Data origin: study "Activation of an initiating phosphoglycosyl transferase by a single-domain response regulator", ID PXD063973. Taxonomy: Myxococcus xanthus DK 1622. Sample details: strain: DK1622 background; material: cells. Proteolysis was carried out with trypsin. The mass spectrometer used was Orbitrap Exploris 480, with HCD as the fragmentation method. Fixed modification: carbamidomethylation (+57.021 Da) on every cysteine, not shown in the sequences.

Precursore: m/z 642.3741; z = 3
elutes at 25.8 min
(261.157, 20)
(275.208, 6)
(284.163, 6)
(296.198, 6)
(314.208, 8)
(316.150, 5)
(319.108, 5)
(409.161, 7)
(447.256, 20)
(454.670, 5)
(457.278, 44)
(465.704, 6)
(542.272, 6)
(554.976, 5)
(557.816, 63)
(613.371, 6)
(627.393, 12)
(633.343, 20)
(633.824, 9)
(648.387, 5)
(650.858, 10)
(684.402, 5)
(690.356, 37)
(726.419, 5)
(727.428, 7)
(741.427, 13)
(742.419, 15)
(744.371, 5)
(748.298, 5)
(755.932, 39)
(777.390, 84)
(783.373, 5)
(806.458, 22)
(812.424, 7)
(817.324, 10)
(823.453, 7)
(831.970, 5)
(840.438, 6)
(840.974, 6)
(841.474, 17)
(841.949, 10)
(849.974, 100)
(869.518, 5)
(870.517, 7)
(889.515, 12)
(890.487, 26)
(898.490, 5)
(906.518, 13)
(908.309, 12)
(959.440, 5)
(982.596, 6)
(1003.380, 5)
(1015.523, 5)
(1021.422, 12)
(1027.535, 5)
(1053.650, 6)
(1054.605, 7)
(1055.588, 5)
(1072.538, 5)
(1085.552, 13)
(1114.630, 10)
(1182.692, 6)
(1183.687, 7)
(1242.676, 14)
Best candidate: LLSTGGTLEALKGAGVPVNK
Estimated confidence: high
Not ruled out: none in contention
Modified residues: none
Chemical formula: C85H149N23O27
Precursor error: +0.6 ppm
Explained intensity: 40%
Cleavages seen: 15 of 19
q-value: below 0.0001
Species: Myxococcus xanthus
Measured neutral mass: 1924.100 Da
Residues whose order the peaks leave open: G6-T7, G15-V16, P17-V18, N19-K20
Peak annotations: y2 261.157 | y4 457.278 | y6 613.371 | y7 684.402 | y8 741.427 | y9 869.518 | y10 982.596 | y11 1053.650 | y12 1182.692 | y13++ 648.387 | y15++ 727.428 | y16++ 755.932 | y17++ 806.458 | y18++ 849.974 | y19++ 906.518 | b3 314.208 | y18-H2O++ 840.974 | y18-NH3++ 841.474 | b3-H2O 296.198 | b16-NH3++ 726.419 | y12 M+1 1183.687